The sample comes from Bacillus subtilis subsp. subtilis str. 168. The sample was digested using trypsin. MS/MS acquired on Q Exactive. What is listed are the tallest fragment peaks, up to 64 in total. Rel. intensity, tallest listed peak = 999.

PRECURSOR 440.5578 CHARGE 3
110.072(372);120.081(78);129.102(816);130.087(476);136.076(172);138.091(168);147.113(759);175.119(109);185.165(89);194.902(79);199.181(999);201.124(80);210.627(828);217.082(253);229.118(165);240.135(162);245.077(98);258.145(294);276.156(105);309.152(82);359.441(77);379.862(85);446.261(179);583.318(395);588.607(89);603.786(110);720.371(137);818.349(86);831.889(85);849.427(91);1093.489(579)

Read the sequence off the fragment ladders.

A precursor at m/z 440.5578 with charge 3+ means a neutral mass of 1318.652 Da.

y-ion ladder, read starting at the C-terminus, from H2O plus a proton (19.018):
y1 147.113: +128.095 = K
y2 276.156: +129.043 = E
y4 446.261: +170.105 = a gap, perhaps A + V, or G + L/I
y5 583.318: +137.057 = H
y6 720.371: +137.053 = H
y7 849.427: +129.056 = E
y9 1093.489: +244.062 = a gap, perhaps D + E
Step from the final y ion to the whole peptide (MH+): 226.17 = maybe L/I + L/I

So far the sequence reads <gap 226.17><gap 244.062>EHH<gap 170.105>EK, with masses in place of the unread parts.

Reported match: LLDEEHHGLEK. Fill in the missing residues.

The gap of 226.17 is LL, calculated 226.168.
The gap of 244.062 is DE, calculated 244.070.
The gap of 170.105 is GL, calculated 170.106.
Calculated mass 1318.652 Da; observed 1318.652 Da.

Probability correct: 0.99
Peaks accounted for: [(110.072, "imm. H"), (129.102, "y1-H2O"), (130.087, "y1-NH3"), (147.113, "y1"), (199.181, "a2"), (201.124, "internal LD-CO"), (217.082, "internal DE-CO"), (229.118, "internal LD"), (245.077, "internal DE"), (258.145, "y2-H2O"), (276.156, "y2"), (446.261, "y4"), (583.318, "y5"), (603.786, "y10(2+)"), (720.371, "y6"), (849.427, "y7"), (1093.489, "y9")]